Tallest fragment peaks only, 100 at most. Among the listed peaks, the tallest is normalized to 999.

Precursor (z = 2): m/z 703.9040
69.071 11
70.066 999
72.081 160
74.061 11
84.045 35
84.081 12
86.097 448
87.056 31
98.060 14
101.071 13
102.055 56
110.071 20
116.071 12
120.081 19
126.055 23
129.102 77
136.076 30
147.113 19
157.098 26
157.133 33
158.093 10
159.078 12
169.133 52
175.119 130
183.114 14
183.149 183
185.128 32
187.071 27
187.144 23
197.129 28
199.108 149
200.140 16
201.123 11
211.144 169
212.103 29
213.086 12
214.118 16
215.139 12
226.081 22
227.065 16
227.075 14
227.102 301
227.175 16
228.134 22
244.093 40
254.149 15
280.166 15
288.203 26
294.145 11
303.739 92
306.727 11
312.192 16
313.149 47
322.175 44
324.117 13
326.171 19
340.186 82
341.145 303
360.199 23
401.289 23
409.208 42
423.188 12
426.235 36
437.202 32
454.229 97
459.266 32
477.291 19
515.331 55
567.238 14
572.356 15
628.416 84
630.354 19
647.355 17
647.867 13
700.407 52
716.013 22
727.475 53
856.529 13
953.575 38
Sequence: LPENPEVINLIR [99%]
PTMs: none; Chemical formula: C63H107N17O19; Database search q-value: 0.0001; Measured neutral mass: 1405.793 Da; Order not shown by the fragments: none
Annotated peaks: immonium P at 70.07, immonium L/I at 86.10, int. PEN at 341.15, int. PE at 227.10, a2+ at 183.15, b2+ at 211.14, immonium V at 72.08, int. PE-CO at 199.11, y1+ at 175.12, b4+ at 454.23, y5+ at 628.42, b3+ at 340.19, immonium E at 102.06, y4+ at 515.33, y6+ at 727.48, b3-H2O+ at 322.18, int. EN at 244.09, y8+ at 953.58, a4+ at 426.24, immonium E-H2O at 84.05, b4-NH3+ at 437.20, immonium N at 87.06, int. NP at 212.10, y2+ at 288.20, y3+ at 401.29, int. IN at 228.13, int. EN-H2O at 226.08, int. PEV at 326.17, y8++ at 477.29, y11++ at 647.36, int. LI at 227.18, a3+ at 312.19, int. IN-CO at 200.14, int. PENPE at 567.24, y7+ at 856.53, y1-NH3+ at 158.09
Likely co-fragmented peptide: IAVYTHDADLDPVGALVGQR [z=3] - b2+ at 185.13, y3+ at 360.20, y4+ at 459.27, y5+ at 572.36, y7+ at 700.41

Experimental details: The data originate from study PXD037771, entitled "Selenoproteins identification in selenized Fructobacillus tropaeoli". Sample organism: Fructobacillus tropaeoli. Sample details: strain: CRL 2034; material: cell-free extract; medium: MRSf; time: 24 h growth; extract: size-exclusion chromatography selenium peak fraction, trypsin digest. Protein digestion was performed with trypsin. The instrument in this experiment was Q Exactive HF; ions were fragmented by HCD.